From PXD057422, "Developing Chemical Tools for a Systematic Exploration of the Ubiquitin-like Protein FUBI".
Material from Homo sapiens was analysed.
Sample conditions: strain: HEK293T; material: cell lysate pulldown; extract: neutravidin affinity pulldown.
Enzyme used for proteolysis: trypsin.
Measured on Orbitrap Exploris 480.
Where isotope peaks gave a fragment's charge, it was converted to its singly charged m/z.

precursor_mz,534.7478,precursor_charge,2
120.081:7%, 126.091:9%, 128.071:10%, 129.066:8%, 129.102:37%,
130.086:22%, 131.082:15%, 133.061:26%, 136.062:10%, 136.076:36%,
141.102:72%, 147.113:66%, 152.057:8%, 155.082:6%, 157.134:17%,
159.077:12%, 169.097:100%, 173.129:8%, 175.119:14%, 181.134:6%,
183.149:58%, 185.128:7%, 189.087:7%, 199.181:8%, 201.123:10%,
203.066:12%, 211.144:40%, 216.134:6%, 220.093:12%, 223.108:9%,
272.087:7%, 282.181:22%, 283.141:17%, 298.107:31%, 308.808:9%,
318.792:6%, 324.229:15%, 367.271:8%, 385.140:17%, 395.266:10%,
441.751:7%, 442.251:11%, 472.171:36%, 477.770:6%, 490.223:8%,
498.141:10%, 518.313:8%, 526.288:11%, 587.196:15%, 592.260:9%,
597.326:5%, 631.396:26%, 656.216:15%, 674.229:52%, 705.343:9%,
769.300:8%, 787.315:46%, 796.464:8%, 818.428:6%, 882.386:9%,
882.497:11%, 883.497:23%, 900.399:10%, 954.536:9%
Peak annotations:
- y1 +K, 147.113
- y2 +C(+47.98), 298.107
- y3 +S, 385.140
- y4 +S, 472.171
- y5 +D, 587.196
- y6 +S, 674.229
- y7 +L, 787.315
- y8 +I, 900.399
- b2 +AP, 169.097
- b3 +I, 282.181
- b4 +L, 395.266
- b6 +SD, 597.326
- y1-H2O, 129.102
- y1-NH3, 130.086
- y6-H2O, 656.216
- y7-H2O, 769.300
- y8-H2O, 882.386
- y9-H2O++, 490.223
- a2, 141.102
- a4, 367.271
- internal LS-CO, 173.129
- internal PI-CO, 183.149
- internal LS, 201.123
- internal SD, 203.066
- internal PI, 211.144
- internal PIL, 324.229
- internal PILSD, 526.288
Putative peptide: APILSDSSC(+47.98)K (confidence 90%)
Mods: trioxidation on C9; Monoisotopic mass: 1067.4805 Da; Precursor mass error: +0.5 ppm; Bond coverage: 8 of 9; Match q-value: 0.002; From protein: Serine protease 1 (PRSS1, P00760); Position in protein: 163-172; Taxon: Bos taurus; Order not shown by the fragments: A1-P2